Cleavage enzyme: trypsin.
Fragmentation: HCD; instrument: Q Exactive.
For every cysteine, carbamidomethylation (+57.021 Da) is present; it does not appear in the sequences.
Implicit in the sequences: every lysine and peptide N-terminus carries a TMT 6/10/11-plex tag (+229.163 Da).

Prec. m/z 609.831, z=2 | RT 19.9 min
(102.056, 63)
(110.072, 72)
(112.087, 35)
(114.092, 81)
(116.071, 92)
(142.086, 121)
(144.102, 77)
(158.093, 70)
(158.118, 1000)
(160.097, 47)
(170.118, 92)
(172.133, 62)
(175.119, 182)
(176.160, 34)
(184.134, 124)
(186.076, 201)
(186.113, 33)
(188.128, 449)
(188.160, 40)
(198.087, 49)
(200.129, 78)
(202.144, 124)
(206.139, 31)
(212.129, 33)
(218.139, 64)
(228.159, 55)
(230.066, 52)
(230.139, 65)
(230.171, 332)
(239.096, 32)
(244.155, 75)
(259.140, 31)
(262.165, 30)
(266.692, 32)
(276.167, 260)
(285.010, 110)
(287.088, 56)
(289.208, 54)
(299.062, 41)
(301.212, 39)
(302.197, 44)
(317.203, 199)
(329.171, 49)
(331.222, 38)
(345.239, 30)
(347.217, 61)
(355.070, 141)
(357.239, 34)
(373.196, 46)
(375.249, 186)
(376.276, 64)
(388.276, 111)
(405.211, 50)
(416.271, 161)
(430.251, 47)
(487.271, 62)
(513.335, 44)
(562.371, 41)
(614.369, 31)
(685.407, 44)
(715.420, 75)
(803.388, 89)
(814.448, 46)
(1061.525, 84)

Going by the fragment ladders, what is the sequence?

For the precursor at m/z 609.831 in charge state 2+, the neutral mass is 1217.647 Da.

y series, reading in from the C-terminus, initial value water plus a proton (19.018):
y1 175.119: +156.101 = R
y2 276.167: +101.048 = T
y3 405.211: +129.044 = E
y? 803.388: +398.177 = an open gap
From the last y ion to the whole peptide (MH+): 415.27 = perhaps S + V, after taking off the terminal +229.16 (order unknown)

Stepping through the b ions from the N-terminus, beginning from a proton (1.007):
b1 317.203: +316.196 = S with the terminal +229.16
b2 416.271: +99.068 = V
b4 614.369: +198.098 = perhaps P + T (order unknown)
b5 685.407: +71.038 = A
b6 814.448: +129.041 = E
From the end of the b ladder to the whole peptide (MH+, less water): 386.20 = an open gap

So far the sequence reads SV{198.098}AEETR, with masses in place of the unread parts.

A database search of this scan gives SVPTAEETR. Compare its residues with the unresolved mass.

PT accounts for the 198.098 gap (calc. 198.100).
The peptide's calculated mass is 1217.645 Da.

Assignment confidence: secure, 99%
Matched peaks:
175.119	y1
276.167	y2
405.211	y3
803.388	y7
317.203	b1
416.271	b2
614.369	b4
685.407	b5
814.448	b6
158.093	y1-17
259.140	y2-17
289.208	a1
388.276	a2
102.056	imm(E)
112.087	imm(R-17)
230.171	whole tag